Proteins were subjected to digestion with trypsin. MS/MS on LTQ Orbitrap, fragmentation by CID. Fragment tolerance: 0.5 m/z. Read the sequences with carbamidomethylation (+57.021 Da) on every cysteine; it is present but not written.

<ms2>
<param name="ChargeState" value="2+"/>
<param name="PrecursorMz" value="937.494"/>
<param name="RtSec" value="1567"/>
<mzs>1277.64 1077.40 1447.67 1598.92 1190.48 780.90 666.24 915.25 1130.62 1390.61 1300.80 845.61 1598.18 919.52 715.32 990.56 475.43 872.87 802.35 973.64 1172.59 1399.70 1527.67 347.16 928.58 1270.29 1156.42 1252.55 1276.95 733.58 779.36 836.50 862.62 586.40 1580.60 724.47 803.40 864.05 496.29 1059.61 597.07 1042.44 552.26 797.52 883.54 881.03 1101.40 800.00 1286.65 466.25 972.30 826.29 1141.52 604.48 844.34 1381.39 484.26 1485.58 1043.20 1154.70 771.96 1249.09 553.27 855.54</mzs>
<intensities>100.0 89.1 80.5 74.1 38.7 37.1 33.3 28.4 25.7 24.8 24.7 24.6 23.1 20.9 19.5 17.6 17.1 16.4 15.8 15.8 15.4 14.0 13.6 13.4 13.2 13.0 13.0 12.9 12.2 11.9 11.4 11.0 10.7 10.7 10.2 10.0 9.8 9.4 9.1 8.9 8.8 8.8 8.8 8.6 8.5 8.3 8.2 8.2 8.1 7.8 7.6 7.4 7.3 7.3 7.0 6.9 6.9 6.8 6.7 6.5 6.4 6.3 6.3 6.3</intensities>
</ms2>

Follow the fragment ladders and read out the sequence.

The precursor ion at m/z 937.494 carries charge 2+, so its neutral mass is 1872.973 Da.

y series read C-terminus first; origin at water plus a proton (19.018):
y 347.16: +328.14 = a gap of unknown composition
y 475.43: +128.27 = K/Q
y 604.48: +129.05 = E
y 733.58: +129.10 = E
y 862.62: +129.04 = E
y 990.56: +127.94 = K/Q
y 1077.40: +86.84 = S
y 1190.48: +113.08 = L/I
y 1277.64: +87.16 = S
y 1390.61: +112.97 = L/I
y 1447.67: +57.06 = G
Going from the last y ion to the whole peptide (MH+): 426.31 = a gap of unknown composition

We read the b series from the N-terminus, starting from a proton (1.007):
b 484.26: +483.25 = a gap of unknown composition
b 797.52: +313.26 = a gap of unknown composition
b 1141.52: +344.00 = a gap of unknown composition
b 1399.70: +258.18 = perhaps E + E
b 1527.67: +127.97 = K/Q
b 1598.92: +71.25 = A
Spacing between the final b ion and MH+ minus water: 257.05 = a gap that could be A + W, or C(+57.02) + P, or E + K/Q, or R + T

Sequence with mass gaps: <426.31>GLSLS(K/Q)EEE(K/Q)A<257.05>. L is written for L/I.

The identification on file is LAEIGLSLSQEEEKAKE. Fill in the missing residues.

LAEI weighs 426.248, for the gap of 426.31.
KE weighs 257.138, for the gap of 257.05.
Calculated mass 1872.968 Da; observed 1872.973 Da.

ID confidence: very high
Matched peaks: 347.16 y(3) | 466.25 b(5)-H2O | 475.43 y(4) | 484.26 b(5) | 604.48 y(5) | 666.24 b(7)-H2O | 715.32 y(6)-H2O or y(13)-H2O^2+ | 724.47 y(13)^2+ | 733.58 y(6) | 771.96 y(14)-H2O^2+ | 779.36 b(8)-H2O | 780.90 y(14)^2+ | 797.52 b(8) | 800.00 b(15)^2+ | 844.34 y(7)-H2O | 845.61 y(15)^2+ | 862.62 y(7) | 864.05 b(16)^2+ | 881.03 y(16)^2+ | 928.58 precursor-H2O^2+ | 972.30 y(8)-H2O | 990.56 y(8) | 1077.40 y(9) | 1141.52 b(11) | 1172.59 y(10)-H2O | 1190.48 y(10) | 1252.55 b(12)-H2O | 1277.64 y(11) | 1390.61 y(12) | 1399.70 b(13) | 1447.67 y(13) | 1527.67 b(14) | 1598.92 b(15)